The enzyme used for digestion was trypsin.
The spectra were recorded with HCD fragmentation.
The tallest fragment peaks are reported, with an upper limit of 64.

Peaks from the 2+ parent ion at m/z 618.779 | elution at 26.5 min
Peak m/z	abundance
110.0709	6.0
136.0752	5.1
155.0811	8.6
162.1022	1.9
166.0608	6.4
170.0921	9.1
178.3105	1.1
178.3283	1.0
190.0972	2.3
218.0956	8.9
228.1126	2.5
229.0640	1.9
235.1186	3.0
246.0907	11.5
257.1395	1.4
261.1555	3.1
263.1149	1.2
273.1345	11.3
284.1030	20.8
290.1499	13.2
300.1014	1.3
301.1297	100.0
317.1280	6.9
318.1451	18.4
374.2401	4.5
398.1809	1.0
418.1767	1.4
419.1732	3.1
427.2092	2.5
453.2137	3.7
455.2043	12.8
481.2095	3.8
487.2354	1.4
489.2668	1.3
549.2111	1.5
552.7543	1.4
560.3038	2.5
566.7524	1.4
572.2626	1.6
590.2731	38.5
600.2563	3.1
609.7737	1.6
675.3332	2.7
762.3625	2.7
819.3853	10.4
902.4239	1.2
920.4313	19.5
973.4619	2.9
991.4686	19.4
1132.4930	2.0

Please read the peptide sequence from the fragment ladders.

Precursor record: m/z 618.779 | charge 2+ | neutral mass 1235.543 Da.

y ions, from the C-terminus, starting at water plus a proton (19.018):
y? 261.1555: +242.1377 = perhaps E + L/I, or K + N (order unknown)
y? 374.2401: +113.0846 = L/I
y? 489.2668: +115.0267 = D
y? 560.3038: +71.0370 = A
y? 675.3332: +115.0294 = D
y? 762.3625: +87.0293 = S
y? 819.3853: +57.0228 = G
y? 920.4313: +101.0460 = T
y? 991.4686: +71.0373 = A
Intact peptide (MH+) less the final y ion: 245.08 = perhaps M + N (order unknown)

The b ions, taken from the N-terminus, build up from a proton (1.007):
b2 246.0907: +245.0834 = perhaps M + N (order unknown)
b3 317.1280: +71.0373 = A
b4 418.1767: +101.0487 = T

From these steps alone: [gap 245.0834]ATGSDADL[gap 242.1377]. Mass does not tell L from I, so L stands for either.

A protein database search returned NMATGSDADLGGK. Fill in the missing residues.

245.0834 = NM (calculated 245.083)
242.1377 = GGK (calculated 242.138)
Peptide mass: 1235.545 Da (calculated).

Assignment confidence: secure
Fragment ions: y_3 = 261.1555, y_4 = 374.2401, y_5 = 489.2668, y_6 = 560.3038, y_7 = 675.3332, y_8 = 762.3625, y_9 = 819.3853, y_10 = 920.4313, y_11 = 991.4686, b_2 = 246.0907, b_3 = 317.1280, b_4 = 418.1767, y_10-H2O = 902.4239, y_11-H2O = 973.4619, y_11-H2O^2+ = 487.2354, y_12-H2O^2+ = 552.7543, b_2-NH3 = 229.0640, b_3-NH3 = 300.1014, a_2 = 218.0956, p-H2O^2+ = 609.7737